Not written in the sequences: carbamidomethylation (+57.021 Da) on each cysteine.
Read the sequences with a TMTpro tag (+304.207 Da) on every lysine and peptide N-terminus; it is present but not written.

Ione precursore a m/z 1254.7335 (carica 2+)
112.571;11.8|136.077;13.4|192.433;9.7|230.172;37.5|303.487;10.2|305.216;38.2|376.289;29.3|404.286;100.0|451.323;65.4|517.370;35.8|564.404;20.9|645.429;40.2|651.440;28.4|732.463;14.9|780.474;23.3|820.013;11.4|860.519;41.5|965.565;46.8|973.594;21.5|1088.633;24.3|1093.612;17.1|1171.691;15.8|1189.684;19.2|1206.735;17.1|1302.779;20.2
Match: VLQSQLDTLLQGQESIK
Match confidence: 99%
Calculated mass: 2507.4456 Da; Intensity explained: 74%; Bond coverage: 12 of 16; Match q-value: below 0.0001
Labelled peaks: 451.32 is y(1) | 564.40 is y(2) | 651.44 is y(3) | 965.57 is y(6) | 404.29 is b(1) | 517.37 is b(2) | 645.43 is b(3) | 732.46 is b(4) | 860.52 is b(5) | 1088.63 is b(7) | 1189.68 is b(8) | 1302.78 is b(9) | 376.29 is a(1) | 305.22 is intact tag

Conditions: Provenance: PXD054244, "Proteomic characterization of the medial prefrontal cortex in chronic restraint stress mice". The specimen is from Mus musculus. Recorded for this sample: material: medial prefrontal cortex. Proteins were subjected to digestion with trypsin. MS/MS acquired on Orbitrap Fusion Lumos.